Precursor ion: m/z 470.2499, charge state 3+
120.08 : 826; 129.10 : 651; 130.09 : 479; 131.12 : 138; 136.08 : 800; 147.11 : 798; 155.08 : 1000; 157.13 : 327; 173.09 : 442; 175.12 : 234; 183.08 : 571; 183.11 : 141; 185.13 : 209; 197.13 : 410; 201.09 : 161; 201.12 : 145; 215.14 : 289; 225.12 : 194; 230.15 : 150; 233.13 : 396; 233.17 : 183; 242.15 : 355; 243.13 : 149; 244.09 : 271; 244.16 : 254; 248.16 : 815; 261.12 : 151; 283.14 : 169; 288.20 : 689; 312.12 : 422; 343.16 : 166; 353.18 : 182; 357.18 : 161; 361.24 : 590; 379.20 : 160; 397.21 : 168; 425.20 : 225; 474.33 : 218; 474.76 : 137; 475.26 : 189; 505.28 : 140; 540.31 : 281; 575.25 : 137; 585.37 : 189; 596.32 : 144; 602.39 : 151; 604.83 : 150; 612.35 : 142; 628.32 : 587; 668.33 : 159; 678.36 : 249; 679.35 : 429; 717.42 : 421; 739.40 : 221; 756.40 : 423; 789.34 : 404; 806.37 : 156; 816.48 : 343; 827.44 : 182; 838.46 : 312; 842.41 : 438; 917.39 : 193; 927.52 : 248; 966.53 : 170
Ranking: {"EAELQVDQILTK with a sodium ion in place of a proton (+21.982 Da) (unlocalised)": "fairly confident"}
Protein match: Laminin subunit alpha-3 (LAMA3, Q16787)
Location: 2468-2479
Species: Homo sapiens
Measured neutral mass: 1407.728 Da
Ions assigned:
129.10  y1-H2O
130.09  y1-NH3
147.11  y1
173.09  a2
183.08  b2-H2O
201.09  b2
230.15  y2-H2O
248.16  y2
312.12  b3-H2O
361.24  y3
425.20  b4-H2O
474.33  y4
474.76  y8-H2O²⁺
475.26  y8-NH3²⁺
540.31  y9²⁺
585.37  y5-NH3
602.39  y5
604.83  y10²⁺
739.40  y6
789.34  b7-H2O
838.46  y7
966.53  y8

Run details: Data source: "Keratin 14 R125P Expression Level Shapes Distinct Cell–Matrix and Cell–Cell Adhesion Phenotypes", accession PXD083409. Species: Homo sapiens. Sample conditions: material: integrin adhesion complexes from keratinocytes; time: 72 h culture; extract: DTBP-crosslinked integrin adhesion complex isolation, in-gel trypsin digestion. Protease for the digest: trypsin. Data acquired on Q Exactive HF.